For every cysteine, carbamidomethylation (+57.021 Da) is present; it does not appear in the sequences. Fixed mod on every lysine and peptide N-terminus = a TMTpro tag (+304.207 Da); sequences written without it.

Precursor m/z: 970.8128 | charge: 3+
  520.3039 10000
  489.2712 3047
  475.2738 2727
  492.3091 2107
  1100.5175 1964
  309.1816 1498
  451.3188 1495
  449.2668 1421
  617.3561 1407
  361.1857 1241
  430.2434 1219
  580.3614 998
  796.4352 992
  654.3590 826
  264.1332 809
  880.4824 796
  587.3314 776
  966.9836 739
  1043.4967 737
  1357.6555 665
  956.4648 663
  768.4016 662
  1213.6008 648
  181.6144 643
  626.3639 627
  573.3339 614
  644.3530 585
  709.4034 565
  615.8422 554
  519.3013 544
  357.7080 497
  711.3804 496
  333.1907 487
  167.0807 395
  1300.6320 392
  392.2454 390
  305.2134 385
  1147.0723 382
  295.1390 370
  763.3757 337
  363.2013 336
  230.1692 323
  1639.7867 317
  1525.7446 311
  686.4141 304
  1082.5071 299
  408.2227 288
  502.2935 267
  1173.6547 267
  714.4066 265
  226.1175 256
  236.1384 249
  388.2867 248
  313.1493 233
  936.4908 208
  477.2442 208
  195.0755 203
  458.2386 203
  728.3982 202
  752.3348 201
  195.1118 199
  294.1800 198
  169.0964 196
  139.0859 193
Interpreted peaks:
451.3188: y1 +K
580.3614: y2 +E
709.4034: y3 +E
796.4352: y4 +S
956.4648: y5 +C
1043.4967: y6 +S
1100.5175: y7 +G
1213.6008: y8 +L
1300.6320: y9 +S
1357.6555: y10 +G
1525.7446: y12 +PA
763.3757: y12 2+
1639.7867: y14 +GG
966.9836: y17 2+ +PPV
392.2454: b1 +S
449.2668: b2 +G
520.3039: b3 +A
617.3561: b4 +P
714.4066: b5 +P
1082.5071: y7-H2O
1147.0723: y21-H3PO4 2+
502.2935: b3-H2O
880.4824: b7-H3PO4
1173.6547: b10-H3PO4
492.3091: a3
686.4141: a5
169.0964: internal AP
195.1118: internal PP
226.1175: internal GAP
294.1800: internal PPV
313.1493: internal PAGS
363.2013: internal APPP
408.2227: internal PPVGG
305.2134: cleaved tag
Possible peptides:
- SGAPPPS[Phospho]PPVGGPAGSLGSCSEEK (confidence 99%)
Modifications: phosphorylation on S7
Molecular formula: C109[13C]14H199N28[15N]4O44PS
Monoisotopic mass: 2909.4127 Da
Mass error: +1.3 ppm
Backbone bonds with an ion: 18 of 23
Source protein: Autophagy-related protein 2 homolog A (ATG2A, Q2TAZ0)
Position in protein: 1321-1344
Organism: Homo sapiens
Measured neutral mass: 2909.417 Da

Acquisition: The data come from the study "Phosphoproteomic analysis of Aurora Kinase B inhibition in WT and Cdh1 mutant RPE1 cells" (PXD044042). Taxonomy: Homo sapiens. Conditions of this sample: strain: RPE1; material: cells; tmt mix: wild type and Cdh1 mutant, barasertib and untreated. The peptides result from digestion with trypsin. Acquisition: HCD on Orbitrap Eclipse.